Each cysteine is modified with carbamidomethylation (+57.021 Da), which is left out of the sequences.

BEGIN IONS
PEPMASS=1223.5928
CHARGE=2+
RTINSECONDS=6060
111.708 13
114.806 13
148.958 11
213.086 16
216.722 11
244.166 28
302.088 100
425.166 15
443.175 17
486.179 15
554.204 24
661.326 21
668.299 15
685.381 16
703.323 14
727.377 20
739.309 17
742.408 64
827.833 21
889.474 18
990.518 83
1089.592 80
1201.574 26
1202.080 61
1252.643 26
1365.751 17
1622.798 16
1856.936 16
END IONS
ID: ETETEFSGAELYVTFGPGSSLPK
Probability correct: 90%
Other contenders: none
Mods: none | Elemental formula: C110H164N24O39 | Precursor error: +5.0 ppm | Matched intensity: 48% | Backbone bonds with an ion: 9 of 22 | Precursor neutral mass: 2445.171 Da
Ion assignments:
b2-H2O: 213.086
y2: 244.166
b4-H2O: 443.175
y7: 685.381
y8: 742.408
y9: 889.474
y10: 990.518
y11: 1089.592
y12: 1252.643
y13: 1365.751
y18: 1856.936

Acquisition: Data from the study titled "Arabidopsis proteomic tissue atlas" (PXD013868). Sample organism: Arabidopsis thaliana. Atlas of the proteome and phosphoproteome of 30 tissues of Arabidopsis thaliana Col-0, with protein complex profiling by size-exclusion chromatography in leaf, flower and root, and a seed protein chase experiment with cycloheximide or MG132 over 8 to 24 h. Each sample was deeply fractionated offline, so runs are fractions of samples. Recorded for this sample: strain: Columbia-0; genotype: wild type. Protease for the digest: trypsin. The instrument in this experiment was Q Exactive HF; ions were fragmented by HCD.